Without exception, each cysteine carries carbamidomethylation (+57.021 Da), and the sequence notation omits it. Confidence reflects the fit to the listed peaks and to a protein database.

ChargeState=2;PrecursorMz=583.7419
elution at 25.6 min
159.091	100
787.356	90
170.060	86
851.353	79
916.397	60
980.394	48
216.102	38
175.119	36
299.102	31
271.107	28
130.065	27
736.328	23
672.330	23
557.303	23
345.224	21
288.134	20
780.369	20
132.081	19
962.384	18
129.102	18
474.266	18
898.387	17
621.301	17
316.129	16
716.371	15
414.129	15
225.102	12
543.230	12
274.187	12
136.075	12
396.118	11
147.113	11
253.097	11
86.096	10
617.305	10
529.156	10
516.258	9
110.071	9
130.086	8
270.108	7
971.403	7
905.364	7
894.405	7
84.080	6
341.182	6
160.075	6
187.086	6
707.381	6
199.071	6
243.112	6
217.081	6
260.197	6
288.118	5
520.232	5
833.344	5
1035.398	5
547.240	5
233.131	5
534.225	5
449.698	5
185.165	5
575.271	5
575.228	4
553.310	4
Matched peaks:
mz,ion
175.119,y1 +R
274.187,y2 +V
345.224,y3 +A
474.266,y4 +E
621.301,y5 +M(ox)
736.328,y6 +D
851.353,y7 +D
980.394,y8 +E
316.129,b2 +WE
557.303,y5-CH4SO
672.330,y6-CH4SO
787.356,y7-CH4SO
833.344,y7-H2O
916.397,y8-CH4SO
962.384,y8-H2O
288.134,a2
575.228,precursor-NH3++
159.091,immonium W
Top candidate: WEDDM(ox)EAVR
Reliability: almost certain, 99%
Mods: oxidation on M5; Chemical formula: C48H71N13O19S; Mass error: -1.5 ppm; Share of listed intensity explained: 52%; Bonds covered: 8 of 8
Probable second peptide in the scan: ESAVYTPM(ox)PR/2 at m/z 583.78, with b2 217.081, b3 288.118, y4 516.258, y5 617.305, y6 780.369

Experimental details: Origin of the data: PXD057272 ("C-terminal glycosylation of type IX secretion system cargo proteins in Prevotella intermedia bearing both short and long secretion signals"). Organism of origin: Prevotella intermedia ATCC 25611 = DSM 20706. Sample conditions: strain: ATCC 25611; medium: brain-heart infusion and tryptic soy broth with hemin, vitamin K and cysteine; time: 24 h growth. The proteins had been digested by trypsin. Analysis was carried out on Orbitrap Fusion Lumos.